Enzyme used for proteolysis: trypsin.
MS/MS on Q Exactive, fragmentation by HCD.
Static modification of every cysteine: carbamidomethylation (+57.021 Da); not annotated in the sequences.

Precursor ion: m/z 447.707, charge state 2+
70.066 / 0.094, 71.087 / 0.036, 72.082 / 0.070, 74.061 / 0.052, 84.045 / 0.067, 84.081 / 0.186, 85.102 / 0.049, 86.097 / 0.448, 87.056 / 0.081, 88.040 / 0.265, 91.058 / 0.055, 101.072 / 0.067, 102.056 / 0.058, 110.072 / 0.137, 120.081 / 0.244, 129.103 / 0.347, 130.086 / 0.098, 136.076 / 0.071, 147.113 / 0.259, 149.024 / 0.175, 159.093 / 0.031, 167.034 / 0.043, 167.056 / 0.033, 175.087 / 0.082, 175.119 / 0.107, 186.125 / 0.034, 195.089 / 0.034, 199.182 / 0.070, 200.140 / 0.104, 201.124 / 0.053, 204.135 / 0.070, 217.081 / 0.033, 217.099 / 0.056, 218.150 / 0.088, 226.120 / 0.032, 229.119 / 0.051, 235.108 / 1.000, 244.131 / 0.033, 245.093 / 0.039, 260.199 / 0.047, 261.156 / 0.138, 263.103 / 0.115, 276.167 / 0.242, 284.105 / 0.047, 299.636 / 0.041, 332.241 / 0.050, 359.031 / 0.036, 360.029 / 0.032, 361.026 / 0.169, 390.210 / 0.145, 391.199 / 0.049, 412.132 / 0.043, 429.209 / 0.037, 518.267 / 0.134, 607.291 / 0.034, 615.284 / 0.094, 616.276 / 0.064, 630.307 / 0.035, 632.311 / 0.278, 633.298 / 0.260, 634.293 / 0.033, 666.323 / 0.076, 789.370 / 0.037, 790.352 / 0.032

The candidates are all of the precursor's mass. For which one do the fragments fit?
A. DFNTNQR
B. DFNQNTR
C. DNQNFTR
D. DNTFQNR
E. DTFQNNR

B (DFNQNTR). In terms of matched b and y ions, the counts are 4 for A, 6 for B, 2 for C, 1 for D and 2 for E.

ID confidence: high
Peak assignments:
175.119  y1 +R
276.167  y2 +T
390.210  y3 +N
518.267  y4 +Q
632.311  y5 +N
263.103  b2 +DF
615.284  y5-NH3
245.093  b2-H2O
88.040  a1
235.108  a2
74.061  imm T
84.045  imm Q-NH3
87.056  imm N
101.072  imm Q
120.081  imm F